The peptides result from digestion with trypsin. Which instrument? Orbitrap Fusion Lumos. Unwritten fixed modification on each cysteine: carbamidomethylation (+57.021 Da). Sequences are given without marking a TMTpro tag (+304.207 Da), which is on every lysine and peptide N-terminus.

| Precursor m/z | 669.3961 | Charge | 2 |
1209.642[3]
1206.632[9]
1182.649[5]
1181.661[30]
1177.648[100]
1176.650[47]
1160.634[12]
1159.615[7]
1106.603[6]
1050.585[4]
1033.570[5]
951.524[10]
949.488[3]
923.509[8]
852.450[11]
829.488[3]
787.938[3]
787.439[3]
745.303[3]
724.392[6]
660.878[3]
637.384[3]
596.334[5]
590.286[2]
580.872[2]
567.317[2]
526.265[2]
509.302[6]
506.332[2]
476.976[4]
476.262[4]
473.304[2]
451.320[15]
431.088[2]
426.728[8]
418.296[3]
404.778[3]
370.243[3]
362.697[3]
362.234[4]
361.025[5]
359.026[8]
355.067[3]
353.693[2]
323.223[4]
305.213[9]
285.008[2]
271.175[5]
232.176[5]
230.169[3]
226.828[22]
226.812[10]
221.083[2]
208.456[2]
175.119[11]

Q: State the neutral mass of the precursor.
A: A neutral mass of 1336.778 Da follows from (m/z − 1.00728) × 2.

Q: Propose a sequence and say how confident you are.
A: GFSQQVVLR [99%]

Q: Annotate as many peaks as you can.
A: y(1) 175.119; y(2)-17 271.175; cleaved tag 305.213; b(1) 362.234; y(3)-17 370.243; b(2) 509.302; b(3) 596.334; p-17^2+ 660.878; b(4) 724.392; y(7) 829.488; b(5) 852.450; b(6) 951.524; b(7) 1050.585

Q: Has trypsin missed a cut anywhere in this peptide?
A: No missed cleavages.

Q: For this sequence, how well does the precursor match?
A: Compared with the calculated m/z (669.3967), the error amounts to -0.8 ppm.

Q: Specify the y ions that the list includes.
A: y1 and y7.

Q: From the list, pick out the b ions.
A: b1, b2, b3, b4, b5, b6 and b7.